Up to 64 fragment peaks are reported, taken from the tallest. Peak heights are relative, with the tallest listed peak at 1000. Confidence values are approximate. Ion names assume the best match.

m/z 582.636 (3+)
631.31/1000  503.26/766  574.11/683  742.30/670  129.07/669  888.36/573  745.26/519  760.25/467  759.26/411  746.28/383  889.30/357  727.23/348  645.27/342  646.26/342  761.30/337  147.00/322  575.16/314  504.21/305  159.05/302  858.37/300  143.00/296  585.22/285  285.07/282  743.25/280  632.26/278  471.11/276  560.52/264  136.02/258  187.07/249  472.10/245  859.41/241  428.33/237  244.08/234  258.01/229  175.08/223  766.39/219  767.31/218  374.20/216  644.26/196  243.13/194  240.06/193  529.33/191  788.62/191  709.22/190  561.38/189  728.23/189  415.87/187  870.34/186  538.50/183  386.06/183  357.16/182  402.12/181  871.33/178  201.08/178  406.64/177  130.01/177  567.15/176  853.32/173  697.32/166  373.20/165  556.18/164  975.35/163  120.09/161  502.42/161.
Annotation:
631.31  y6
503.26  y4
574.11  y5
129.07  y1-18
888.36  y8
745.26  b7
759.26  y7
889.30  y8+i
727.23  b7-18
147.00  y1
575.16  y5+i
504.21  y4+i
159.05  a2
858.37  b8
632.26  y6+i
187.07  b2
374.20  y3
644.26  b6
529.33  b5
870.34  y8-18
357.16  y3-17
373.20  b7(2+)
556.18  y5-18
Matches:
  ADKLTDTLEQGAEQVK 99%
PTMs: none | Molecular formula: C73H124N20O29 | Calculated mass: 1744.8843 Da | Bonds covered: 11 of 15 | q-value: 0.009 | Protein match: Tropomyosin (A0A913XRC7) | Position in protein: 150-165 | Organism: Exaiptasia diaphana | Stretches of unproven order: A1-D2, K3-T5, Q14-V15

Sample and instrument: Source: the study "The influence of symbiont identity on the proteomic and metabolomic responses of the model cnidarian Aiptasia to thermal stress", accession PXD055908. In terms of species, the sample is from Exaiptasia diaphana. Experimental condition: material: host tissue fraction (symbionts removed). Enzyme: trypsin. The mass spectrometer used was Orbitrap Fusion Lumos, with HCD as the fragmentation method. Expect fragment mass errors of up to 0.5 m/z.